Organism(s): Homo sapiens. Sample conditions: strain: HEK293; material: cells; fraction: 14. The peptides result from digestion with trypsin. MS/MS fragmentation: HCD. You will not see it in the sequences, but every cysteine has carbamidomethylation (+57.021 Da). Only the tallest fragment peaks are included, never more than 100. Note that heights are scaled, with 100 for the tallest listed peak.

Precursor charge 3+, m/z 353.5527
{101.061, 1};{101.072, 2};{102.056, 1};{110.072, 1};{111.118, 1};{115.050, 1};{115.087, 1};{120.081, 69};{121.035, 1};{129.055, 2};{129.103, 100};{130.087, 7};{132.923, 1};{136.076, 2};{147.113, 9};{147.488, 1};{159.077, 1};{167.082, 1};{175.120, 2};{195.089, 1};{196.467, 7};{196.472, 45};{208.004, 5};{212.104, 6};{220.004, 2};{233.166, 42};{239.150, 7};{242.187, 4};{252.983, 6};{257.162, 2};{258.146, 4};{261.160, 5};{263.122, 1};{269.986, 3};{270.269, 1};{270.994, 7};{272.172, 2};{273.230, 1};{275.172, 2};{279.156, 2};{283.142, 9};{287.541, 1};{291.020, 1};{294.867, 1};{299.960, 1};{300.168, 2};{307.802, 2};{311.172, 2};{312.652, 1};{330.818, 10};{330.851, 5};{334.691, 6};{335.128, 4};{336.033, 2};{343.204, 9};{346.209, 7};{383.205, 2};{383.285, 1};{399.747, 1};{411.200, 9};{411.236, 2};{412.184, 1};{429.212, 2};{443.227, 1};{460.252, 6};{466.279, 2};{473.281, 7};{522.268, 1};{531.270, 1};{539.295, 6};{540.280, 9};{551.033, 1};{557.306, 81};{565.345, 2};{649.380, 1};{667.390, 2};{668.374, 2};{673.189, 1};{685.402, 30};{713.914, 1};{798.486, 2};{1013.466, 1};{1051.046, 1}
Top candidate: IFIKPNAQK
Chance of being right: 99%
Modified residues: none
Molecular formula: C50H83N13O12
Precursor mass error: +7.4 ppm
From protein: Exosome complex component 10 (EXOSC10, Q01780)
Species: Homo sapiens
Precursor neutral mass: 1057.636 Da
Fragment ions: y1 +K at 147.11 | y2 +Q at 275.17 | y3 +A at 346.21 | y4 +N at 460.25 | y5 +P at 557.31 | y5^2 at 279.16 | y6 +K at 685.40 | y6^2 at 343.20 | y7 +I at 798.49 | y7^2 at 399.75 | y8^2 +F at 473.28 | b2 +IF at 261.16 | y1-H2O at 129.10 | y1-NH3 at 130.09 | y2-H2O at 257.16 | y2-NH3 at 258.15 | y4-NH3 at 443.23 | y5-NH3 at 540.28 | y6-NH3 at 668.37 | y6-NH3^2 at 334.69 | a2 at 233.17 | int PN at 212.10 | int IK at 242.19 | int PNA at 283.14 | int PNAQ at 411.20 | int KPNA at 411.24 | imm. Q at 101.07 | imm. F at 120.08